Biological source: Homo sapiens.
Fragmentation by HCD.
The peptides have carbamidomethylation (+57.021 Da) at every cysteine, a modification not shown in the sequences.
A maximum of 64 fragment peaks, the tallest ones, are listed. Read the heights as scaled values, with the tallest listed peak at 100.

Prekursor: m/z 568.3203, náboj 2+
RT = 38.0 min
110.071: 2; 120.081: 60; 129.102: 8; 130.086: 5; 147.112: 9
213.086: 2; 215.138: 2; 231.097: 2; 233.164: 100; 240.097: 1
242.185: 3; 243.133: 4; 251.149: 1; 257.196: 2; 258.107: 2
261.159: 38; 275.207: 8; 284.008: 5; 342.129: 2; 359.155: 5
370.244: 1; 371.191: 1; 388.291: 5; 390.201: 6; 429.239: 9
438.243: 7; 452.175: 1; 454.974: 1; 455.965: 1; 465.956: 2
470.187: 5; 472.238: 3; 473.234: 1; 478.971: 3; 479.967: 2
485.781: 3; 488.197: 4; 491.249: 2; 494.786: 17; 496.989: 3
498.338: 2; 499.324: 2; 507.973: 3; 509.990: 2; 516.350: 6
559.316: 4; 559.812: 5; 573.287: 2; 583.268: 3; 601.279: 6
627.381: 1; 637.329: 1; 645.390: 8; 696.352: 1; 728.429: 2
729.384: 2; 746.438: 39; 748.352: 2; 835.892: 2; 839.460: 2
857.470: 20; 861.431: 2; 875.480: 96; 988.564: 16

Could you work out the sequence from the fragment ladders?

Taking the precursor at m/z 568.3203 with its charge of 2+, we get a neutral mass of 1134.626 Da.

With water plus a proton (19.018) as the starting point, the y ladder from the C-terminus reads:
y1 147.112: +128.094 = K
y2 275.207: +128.095 = K
y3 388.291: +113.084 = L/I
y4 516.350: +128.059 = Q
y5 645.390: +129.040 = E
y6 746.438: +101.048 = T
y7 875.480: +129.042 = E
y8 988.564: +113.084 = L/I
Remainder from the last y ion to MH+: 147.07 = F

b ladder, read from the N-terminal end, beginning with a proton (1.007):
b2 261.159: +260.152 = maybe F + L/I; order not shown
b3 390.201: +129.042 = E
b4 491.249: +101.048 = T
b6 748.352: +257.103 = maybe A + W, or C(+57.02) + P, or E + Q; order not shown
b7 861.431: +113.079 = L/I
The gap from the last b ion to the whole peptide (MH+, less water) is 256.19, which corresponds to a gap consistent with K + K

The peptide matched here is FLETEQLKK; its mass is calculated as 1134.628 Da. The steps do not tell L from I, so the letters chosen there are not shown by the ladders.

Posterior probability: 99%
Ion assignments:
F immonium	120.081
y1-H2O	129.102
y1-NH3	130.086
y1	147.112
int(ET-H2O)	213.086
int(LE-CO)	215.138
int(ET)	231.097
a2	233.164
int(EQ-H2O)	240.097
int(LK)	242.185
int(LE)	243.133
y2-H2O	257.196
int(EQ)	258.107
b2	261.159
y2	275.207
int(TEQ)	359.155
int(QLK)	370.244
int(EQL)	371.191
y3	388.291
b3	390.201
y7-H2O++	429.239
y7++	438.243
int(TEQL)	472.238
b4-H2O	473.234
y8-H2O++	485.781
int(ETEQ)	488.197
b4	491.249
y8++	494.786
y4-H2O	498.338
y4-NH3	499.324
y4	516.350
p-H2O++	559.316
p-NH3++	559.812
y5-H2O	627.381
y5	645.390
y6-H2O	728.429
y6	746.438
b6	748.352
y7-H2O	857.470
b7	861.431
y7	875.480
y8	988.564